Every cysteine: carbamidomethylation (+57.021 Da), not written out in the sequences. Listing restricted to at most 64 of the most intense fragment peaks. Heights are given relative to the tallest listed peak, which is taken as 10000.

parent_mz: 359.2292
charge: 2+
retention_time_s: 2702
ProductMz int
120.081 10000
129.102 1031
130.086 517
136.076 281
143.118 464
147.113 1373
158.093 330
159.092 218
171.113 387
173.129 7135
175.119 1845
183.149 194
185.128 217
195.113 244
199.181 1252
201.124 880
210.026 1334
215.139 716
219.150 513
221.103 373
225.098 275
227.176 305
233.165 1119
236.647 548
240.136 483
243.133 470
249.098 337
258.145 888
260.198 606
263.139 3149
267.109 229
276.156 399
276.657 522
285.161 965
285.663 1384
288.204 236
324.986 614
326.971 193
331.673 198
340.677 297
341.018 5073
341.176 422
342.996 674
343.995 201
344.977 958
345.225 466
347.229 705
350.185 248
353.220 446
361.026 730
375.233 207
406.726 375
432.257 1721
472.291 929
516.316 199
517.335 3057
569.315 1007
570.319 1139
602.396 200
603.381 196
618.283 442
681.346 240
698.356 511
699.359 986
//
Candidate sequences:
* SLGLSIK (0.90)
Modified residues: none
Formula: C32H60N8O10
Cleavages seen: 5 of 6
Observed mass: 716.444 Da
Residues the ladder does not order: S1-L2
Peak assignments:
mz,ion
173.129,a2
517.335,y5
147.113,y1
129.102,y1-18
258.145,b3
201.124,b2
347.229,y3
260.198,y2
130.086,y1-17
240.136,b3-18
353.220,b4-18

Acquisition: The sample derives from Sporothrix sp. For digestion, trypsin was used. Instrument and fragmentation method: Orbitrap Exploris 480, HCD.